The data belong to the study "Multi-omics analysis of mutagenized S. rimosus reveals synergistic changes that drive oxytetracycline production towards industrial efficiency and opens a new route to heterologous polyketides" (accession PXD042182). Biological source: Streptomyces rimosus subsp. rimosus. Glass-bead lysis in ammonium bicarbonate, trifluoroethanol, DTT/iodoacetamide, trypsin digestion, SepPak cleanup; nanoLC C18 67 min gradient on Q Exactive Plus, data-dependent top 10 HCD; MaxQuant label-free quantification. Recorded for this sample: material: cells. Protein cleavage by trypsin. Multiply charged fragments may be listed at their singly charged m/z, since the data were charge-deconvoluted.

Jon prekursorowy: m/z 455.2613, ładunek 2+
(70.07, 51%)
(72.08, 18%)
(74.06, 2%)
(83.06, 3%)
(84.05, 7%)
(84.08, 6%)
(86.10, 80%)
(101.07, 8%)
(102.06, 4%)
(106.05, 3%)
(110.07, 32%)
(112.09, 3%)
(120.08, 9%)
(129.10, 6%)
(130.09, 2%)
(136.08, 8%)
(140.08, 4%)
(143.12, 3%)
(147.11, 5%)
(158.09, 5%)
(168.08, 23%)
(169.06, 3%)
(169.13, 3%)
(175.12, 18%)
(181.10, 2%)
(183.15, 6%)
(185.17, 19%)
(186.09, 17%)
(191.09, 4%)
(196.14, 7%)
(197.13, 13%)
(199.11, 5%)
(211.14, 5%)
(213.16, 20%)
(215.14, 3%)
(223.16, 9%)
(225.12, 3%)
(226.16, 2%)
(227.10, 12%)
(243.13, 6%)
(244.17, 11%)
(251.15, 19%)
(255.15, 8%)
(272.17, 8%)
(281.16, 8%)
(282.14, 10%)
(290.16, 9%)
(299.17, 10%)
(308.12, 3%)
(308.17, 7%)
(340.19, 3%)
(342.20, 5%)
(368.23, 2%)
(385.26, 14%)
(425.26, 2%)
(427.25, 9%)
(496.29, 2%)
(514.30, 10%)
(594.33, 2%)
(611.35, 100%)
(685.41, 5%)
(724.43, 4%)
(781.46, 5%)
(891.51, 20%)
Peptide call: QGLPELPR (very strong, 99%)
Theoretical neutral mass: 908.5080 Da | Share of listed intensity explained: 62% | Organism: Streptomyces rimosus
Annotated peaks: 175.12 [y1], 272.17 [y2], 385.26 [y3], 514.30 [y4], 611.35 [y5], 724.43 [y6], 781.46 [y7], 186.09 [b2], 299.17 [b3], 255.15 [y2-NH3], 368.23 [y3-NH3], 496.29 [y4-H2O], 594.33 [y5-NH3], 168.08 [b2-H2O], 169.06 [b2-NH3], 281.16 [b3-H2O], 282.14 [b3-NH3], 101.07 [a1], 158.09 [a2], 183.15 [int LP-CO], 199.11 [int PE-CO], 211.14 [int LP], 215.14 [int EL-CO], 225.12 [int EL-H2O], 227.10 [int PE], 243.13 [int EL], 340.19 [int LPE], 70.07 [Imm-P], 84.05 [Imm-E-H2O], 86.10 [Imm-L/I], 102.06 [Imm-E], 112.09 [Imm-R-NH3]